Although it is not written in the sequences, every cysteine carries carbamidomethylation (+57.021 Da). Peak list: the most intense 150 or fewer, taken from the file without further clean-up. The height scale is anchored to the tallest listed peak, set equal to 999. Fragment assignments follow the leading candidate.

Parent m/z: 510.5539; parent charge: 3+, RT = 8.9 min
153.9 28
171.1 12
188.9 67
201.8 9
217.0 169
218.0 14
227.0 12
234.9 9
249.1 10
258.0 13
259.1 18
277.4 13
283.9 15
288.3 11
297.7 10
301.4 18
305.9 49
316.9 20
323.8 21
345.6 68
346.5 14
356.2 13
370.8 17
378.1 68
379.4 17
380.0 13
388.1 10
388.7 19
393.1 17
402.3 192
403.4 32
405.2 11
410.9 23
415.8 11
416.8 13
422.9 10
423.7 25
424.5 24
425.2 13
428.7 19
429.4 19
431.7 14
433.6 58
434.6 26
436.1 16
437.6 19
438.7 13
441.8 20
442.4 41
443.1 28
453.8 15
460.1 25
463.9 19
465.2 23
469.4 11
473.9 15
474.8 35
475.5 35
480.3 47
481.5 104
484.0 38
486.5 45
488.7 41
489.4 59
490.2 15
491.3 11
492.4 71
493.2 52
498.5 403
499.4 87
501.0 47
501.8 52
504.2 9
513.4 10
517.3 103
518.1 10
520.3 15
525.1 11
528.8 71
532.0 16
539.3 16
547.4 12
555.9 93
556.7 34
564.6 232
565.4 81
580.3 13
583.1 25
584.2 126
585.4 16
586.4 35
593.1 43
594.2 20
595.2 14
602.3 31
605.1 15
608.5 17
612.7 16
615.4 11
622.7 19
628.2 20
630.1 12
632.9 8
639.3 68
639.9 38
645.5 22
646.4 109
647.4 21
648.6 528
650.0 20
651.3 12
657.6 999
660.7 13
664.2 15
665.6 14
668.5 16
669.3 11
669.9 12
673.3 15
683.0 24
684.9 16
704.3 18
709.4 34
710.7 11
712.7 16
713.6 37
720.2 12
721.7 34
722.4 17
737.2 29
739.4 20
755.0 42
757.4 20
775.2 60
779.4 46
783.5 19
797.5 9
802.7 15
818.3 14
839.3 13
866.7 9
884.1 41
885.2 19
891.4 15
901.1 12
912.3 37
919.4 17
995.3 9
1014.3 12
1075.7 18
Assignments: 217.0 is b2, 378.1 is b7++, 402.3 is y4, 403.4 is y4 M+1, 481.5 is y13+++, 498.5 is b9-H2O++, 517.3 is y5, 518.1 is y5 M+1, 528.8 is y10++, 555.9 is b10-H2O++, 564.6 is b10++, 646.4 is y6, 647.4 is y6 M+1, 657.6 is y12++
Assignment: SEEQHGSEEN(deam)GGIR
Assignment confidence: very strong, 99%
Monoisotopic mass: 1528.6390 Da; Backbone bonds with an ion: 7 of 13; Protein: Pseudouridine synthase (Amuc_0242, B2UMD6); Protein positions: 2-15; Protein's organism: Akkermansia muciniphila; Observed mass: 1528.640 Da; Stretches of unproven order: E3-Q4, H5-S7, G11-R14

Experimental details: The sample was prepared from Akkermansia muciniphila ATCC BAA-835. The study asks whether Akkermansia muciniphila can grow on human milk and degrade human milk oligosaccharides using its mucin-degrading enzymes. Label-free proteomics compared cells grown in basal medium with purified mucin (15 h) against cells grown with 10% human milk (48 h), with 4 biological replicates each and each gel lane cut into three slices. Digestion of the proteins employed trypsin. Fragment spectra were generated by CID and measured on LTQ Orbitrap. Fragments were measured at unit resolution, so match them within 0.5 m/z.